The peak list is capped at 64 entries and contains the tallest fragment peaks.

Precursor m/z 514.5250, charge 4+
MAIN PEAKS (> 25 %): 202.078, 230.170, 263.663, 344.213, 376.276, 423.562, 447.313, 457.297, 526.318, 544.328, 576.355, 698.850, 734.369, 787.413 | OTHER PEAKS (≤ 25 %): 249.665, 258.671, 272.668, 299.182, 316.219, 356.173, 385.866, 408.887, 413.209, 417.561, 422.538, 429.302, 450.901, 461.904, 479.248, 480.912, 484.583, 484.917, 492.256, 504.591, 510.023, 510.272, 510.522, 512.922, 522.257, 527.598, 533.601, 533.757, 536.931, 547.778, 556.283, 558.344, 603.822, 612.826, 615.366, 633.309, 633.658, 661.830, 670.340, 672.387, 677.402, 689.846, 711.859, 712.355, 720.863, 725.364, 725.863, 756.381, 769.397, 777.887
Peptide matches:
1. [TMT6plex]-NLSAGDIQAQLTEAK[TMT6plex], carrying a calcium ion in place of two protons (+37.947 Da) at an undetermined site	90%
Precursor neutral mass: 2054.071 Da
Peak annotations:
230.170 intact tag
316.219 a1+
344.213 b1+
376.276 y1+
429.302 a2+
447.313 y2+
457.297 b2+
510.023 p-H2O++++
510.272 p-NH3++++
510.522 p-NH3++++ isotope
526.318 b3-H2O+
544.328 b3+
558.344 y3-H2O+
576.355 y3+
615.366 b4+
672.387 b5+
677.402 y4+
711.859 y11-H2O++
712.355 y11-NH3++
720.863 y11++
756.381 y12++

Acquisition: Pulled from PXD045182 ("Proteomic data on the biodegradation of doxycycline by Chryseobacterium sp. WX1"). The specimen is from Chryseobacterium sp. P567. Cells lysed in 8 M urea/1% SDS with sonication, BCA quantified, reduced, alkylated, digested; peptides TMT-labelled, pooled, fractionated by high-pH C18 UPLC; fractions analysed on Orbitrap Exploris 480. Experimental condition: strain: WX1; material: cells; time: 24 h; medium: doxycycline degradation medium. Proteins were digested with trypsin. Spectra from Orbitrap Exploris 480, fragmentation method HCD.